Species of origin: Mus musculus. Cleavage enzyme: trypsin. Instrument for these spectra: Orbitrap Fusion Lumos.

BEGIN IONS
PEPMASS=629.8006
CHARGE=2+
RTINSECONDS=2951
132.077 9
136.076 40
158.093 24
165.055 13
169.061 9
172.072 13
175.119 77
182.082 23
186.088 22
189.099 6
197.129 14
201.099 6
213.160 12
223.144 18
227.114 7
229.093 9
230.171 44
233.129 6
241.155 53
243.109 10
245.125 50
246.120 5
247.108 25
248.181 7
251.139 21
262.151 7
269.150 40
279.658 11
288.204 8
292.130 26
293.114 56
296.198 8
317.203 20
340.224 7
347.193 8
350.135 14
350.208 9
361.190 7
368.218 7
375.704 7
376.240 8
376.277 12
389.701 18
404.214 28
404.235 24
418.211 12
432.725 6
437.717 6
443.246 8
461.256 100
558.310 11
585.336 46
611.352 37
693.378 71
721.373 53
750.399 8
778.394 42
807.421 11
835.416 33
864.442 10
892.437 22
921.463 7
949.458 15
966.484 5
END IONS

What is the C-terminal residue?
Y, tyrosine.

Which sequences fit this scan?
{"[TMT6plex]-SSGPYGGGGQY": "confident"}

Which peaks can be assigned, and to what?
Y immonium = 136.08; int. GGG = 172.07; y1 = 182.08; int. GGGG = 229.09; cleaved tag = 230.17; int. GGQ = 243.11; y2-H2O = 292.13; y2-NH3 = 293.11; b1 = 317.20; y3-NH3 = 350.14; a2 = 376.24; b2 = 404.24; b3-H2O = 443.25; b3 = 461.26; b4 = 558.31; a5 = 693.38; b5 = 721.37; a6 = 750.40; b6 = 778.39; a7 = 807.42; b7 = 835.42; a8 = 864.44; b8 = 892.44; a9 = 921.46; b9 = 949.46

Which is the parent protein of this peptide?
Heterogeneous nuclear ribonucleoprotein A1 (Hnrnpa1, P49312), residues 285 to 295.

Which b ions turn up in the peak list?
b1, b2, b3, b4, b5, b6, b7, b8 and b9.

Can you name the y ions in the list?
y1.